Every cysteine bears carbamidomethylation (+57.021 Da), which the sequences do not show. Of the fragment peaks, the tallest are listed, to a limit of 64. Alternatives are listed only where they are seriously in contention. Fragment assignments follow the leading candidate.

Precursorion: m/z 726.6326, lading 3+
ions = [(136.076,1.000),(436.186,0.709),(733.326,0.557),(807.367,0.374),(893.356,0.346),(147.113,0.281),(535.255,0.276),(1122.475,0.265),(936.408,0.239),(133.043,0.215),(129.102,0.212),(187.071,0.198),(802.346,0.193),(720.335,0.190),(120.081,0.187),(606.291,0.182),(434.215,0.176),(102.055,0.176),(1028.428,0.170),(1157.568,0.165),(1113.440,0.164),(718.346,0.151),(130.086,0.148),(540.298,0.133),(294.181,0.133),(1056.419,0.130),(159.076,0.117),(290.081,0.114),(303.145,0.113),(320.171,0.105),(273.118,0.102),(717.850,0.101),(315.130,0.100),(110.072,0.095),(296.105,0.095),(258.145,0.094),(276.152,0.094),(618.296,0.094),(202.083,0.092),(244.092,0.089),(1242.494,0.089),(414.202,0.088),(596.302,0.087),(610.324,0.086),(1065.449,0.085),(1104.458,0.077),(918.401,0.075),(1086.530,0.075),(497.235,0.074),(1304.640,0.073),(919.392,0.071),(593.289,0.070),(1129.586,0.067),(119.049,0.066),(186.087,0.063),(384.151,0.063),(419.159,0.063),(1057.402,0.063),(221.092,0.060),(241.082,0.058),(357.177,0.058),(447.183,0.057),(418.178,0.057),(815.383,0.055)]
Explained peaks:
* 147.113 = y1+ +K
* 276.152 = y2+ +E
* 436.186 = y3+ +C
* 535.255 = y4+ +V
* 606.291 = y5+ +A
* 720.335 = y6+ +N
* 807.367 = y7+ +S
* 936.408 = y8+ +E
* 1065.449 = y9+ +E
* 1122.475 = y10+ +G
* 320.171 = b2+ +YR
* 434.215 = b3+ +N
* 618.296 = b5+ +PS
* 733.326 = b6+ +N[+0.9840]
* 893.356 = b7+ +C
* 447.183 = b7++
* 1056.419 = b8+ +Y
* 1113.440 = b9+ +G
* 1242.494 = b10+ +E
* 129.102 = y1-H2O+
* 130.086 = y1-NH3+
* 258.145 = y2-H2O+
* 418.178 = y3-H2O+
* 419.159 = y3-NH3+
* 918.401 = y8-H2O+
* 1104.458 = y10-H2O+
* 303.145 = b2-NH3+
* 1028.428 = a8+
* 159.076 = internal GE-CO
* 186.087 = internal NA
* 187.071 = internal GE
* 202.083 = internal SN
* 221.092 = internal YG
* 273.118 = internal SNA
* 290.081 = internal CE
* 102.055 = immonium E
* 133.043 = immonium C(cam)
* 136.076 = immonium Y
Proposed peptide: YRNPSN[+0.9840]CYGEESNAVCEK 98%
PTMs: deamidation on N6
Chemical formula: C88H132N26O35S2
Monoisotopic mass: 2176.8790 Da
Intensity explained: 75%
Bond coverage: 15 of 17
Organism: Bos taurus
Order taken from the database: Y1-R2, P4-S5

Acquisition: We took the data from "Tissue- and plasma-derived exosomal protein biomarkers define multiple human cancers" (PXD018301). The study covers Homo sapiens and Mus musculus. Sample details: material: exosomes from cell culture supernatant; extract: sequential ultracentrifugation, tryptic digest. The protease used was trypsin. Fragment ions were generated by HCD.